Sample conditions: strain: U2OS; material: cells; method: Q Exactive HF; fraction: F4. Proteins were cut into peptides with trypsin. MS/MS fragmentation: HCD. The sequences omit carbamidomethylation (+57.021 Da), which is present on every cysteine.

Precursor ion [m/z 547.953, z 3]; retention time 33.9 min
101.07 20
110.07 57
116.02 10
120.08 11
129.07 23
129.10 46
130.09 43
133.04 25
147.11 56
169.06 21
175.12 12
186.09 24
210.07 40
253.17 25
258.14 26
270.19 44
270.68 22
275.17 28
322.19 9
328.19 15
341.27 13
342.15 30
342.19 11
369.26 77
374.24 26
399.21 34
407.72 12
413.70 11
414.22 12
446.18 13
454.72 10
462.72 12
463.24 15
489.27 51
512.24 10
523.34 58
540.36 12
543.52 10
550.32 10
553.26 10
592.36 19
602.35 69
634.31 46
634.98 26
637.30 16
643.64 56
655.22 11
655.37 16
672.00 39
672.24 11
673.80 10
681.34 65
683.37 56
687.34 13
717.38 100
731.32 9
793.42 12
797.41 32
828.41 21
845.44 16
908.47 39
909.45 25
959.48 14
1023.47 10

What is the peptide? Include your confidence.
{"LRVPGCNQDLDVQK": "confident"}

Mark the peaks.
{"101.07": "imm(Q)", "129.10": "y1-H2O", "130.09": "y1-NH3", "133.04": "imm(C(cam))", "147.11": "y1", "253.17": "b2-NH3", "258.14": "y2-NH3", "270.19": "b2", "275.17": "y2", "328.19": "int. LDV", "341.27": "a3", "342.19": "b6++", "369.26": "b3", "374.24": "y3", "399.21": "b7++", "414.22": "y7-H2O++", "454.72": "b8-NH3++", "463.24": "b8++", "489.27": "y4", "512.24": "b9-NH3++", "523.34": "b5", "602.35": "y5", "637.30": "y11++", "655.37": "a6", "672.24": "int. PGCNQD", "683.37": "b6", "717.38": "y6", "797.41": "b7", "828.41": "y7-NH3", "845.44": "y7", "959.48": "y8", "1023.47": "b9-NH3"}